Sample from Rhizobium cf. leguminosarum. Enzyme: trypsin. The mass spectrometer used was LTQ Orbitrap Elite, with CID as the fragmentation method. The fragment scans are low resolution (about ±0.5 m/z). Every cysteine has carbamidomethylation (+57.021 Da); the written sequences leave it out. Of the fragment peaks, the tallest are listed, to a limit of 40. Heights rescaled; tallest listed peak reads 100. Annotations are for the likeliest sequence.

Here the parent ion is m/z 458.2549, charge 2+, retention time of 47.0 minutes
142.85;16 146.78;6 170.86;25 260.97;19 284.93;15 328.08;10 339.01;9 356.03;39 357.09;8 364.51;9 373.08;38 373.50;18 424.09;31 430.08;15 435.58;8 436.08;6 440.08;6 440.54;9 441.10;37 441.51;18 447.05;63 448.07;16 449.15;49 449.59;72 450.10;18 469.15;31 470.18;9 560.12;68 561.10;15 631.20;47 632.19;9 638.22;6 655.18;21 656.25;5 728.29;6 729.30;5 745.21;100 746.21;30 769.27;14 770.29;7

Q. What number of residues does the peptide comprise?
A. The peptide is 8 residues long.

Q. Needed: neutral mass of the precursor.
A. Using (m/z − 1.00728) × 2, the mass is 914.495 Da.

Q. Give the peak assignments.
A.
- 142.85: a(2)
- 170.86: b(2)
- 260.97: y(2)
- 284.93: b(3)
- 339.01: b(4)-NH3
- 356.03: b(4)
- 357.09: b(4) 13C
- 373.08: y(6)++
- 430.08: y(3)-NH3 or y(7)++
- 447.05: y(3)
- 448.07: y(3) 13C
- 449.15: parent-H2O++
- 469.15: b(5)
- 470.18: b(5) 13C
- 560.12: y(4)
- 561.10: y(4) 13C
- 631.20: y(5)
- 632.19: y(5) 13C
- 638.22: b(6)-NH3
- 655.18: b(6)
- 656.25: b(6) 13C
- 728.29: y(6)-NH3
- 745.21: y(6)
- 746.21: y(6) 13C
- 769.27: b(7)
- 770.29: b(7) 13C

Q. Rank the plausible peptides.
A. GLNALWNK
Posterior probability: 99%
Next best: -